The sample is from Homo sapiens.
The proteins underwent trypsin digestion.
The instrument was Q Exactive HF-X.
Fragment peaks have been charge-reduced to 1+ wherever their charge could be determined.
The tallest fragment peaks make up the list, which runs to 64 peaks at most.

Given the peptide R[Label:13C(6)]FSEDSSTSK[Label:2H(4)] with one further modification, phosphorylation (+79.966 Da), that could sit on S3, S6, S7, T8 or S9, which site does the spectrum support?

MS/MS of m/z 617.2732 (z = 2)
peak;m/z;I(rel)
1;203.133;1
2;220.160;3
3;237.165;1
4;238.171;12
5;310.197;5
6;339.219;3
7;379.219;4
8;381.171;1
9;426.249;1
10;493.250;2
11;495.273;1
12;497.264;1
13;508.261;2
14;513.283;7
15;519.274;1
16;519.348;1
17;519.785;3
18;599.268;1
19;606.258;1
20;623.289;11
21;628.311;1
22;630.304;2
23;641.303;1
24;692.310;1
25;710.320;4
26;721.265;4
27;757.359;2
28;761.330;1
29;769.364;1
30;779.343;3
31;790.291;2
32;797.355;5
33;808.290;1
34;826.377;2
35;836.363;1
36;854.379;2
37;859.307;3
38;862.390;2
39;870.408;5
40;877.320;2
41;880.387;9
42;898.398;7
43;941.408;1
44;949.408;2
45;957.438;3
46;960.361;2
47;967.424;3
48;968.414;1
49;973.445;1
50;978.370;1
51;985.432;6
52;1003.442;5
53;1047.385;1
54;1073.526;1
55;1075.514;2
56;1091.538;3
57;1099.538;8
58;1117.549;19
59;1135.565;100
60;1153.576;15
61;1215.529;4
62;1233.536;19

Localization to S3 is in line with y5 at 513.283, b5 at 721.265 and y7 at 757.359; localization to S6 is not. Modification at S3 explains y5 at 513.283, b5 at 721.265 and y7 at 757.359; modification at S7 does not. The modification must be on S3, not on T8, to fit y3 at 339.219, y5 at 513.283 and b5 at 721.265. S3 is the modified position, so the peptide reads R[Label:13C(6)]FS[Phospho]EDSSTSK[Label:2H(4)].

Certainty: high
What each peak is: precursor at 1233.54; y2 at 238.17; b5-H3PO4 at 623.29; y5 at 513.28; b8-H3PO4 at 898.40; b9-H3PO4 at 985.43; b2 at 310.20; b7-H3PO4 at 797.36; b5 at 721.27; b3-H3PO4 at 379.22; b6-H3PO4 at 710.32; y2-H2O at 220.16; y3 at 339.22; b4-H3PO4 at 508.26; y8-H3PO4 at 826.38; b7-H2O at 877.32; y7 at 757.36; b6-H2O at 790.29; b8-H2O at 978.37; y9-H3PO4 at 973.45; b6 at 808.29; y4 at 426.25; y6 at 628.31; y5-H2O at 495.27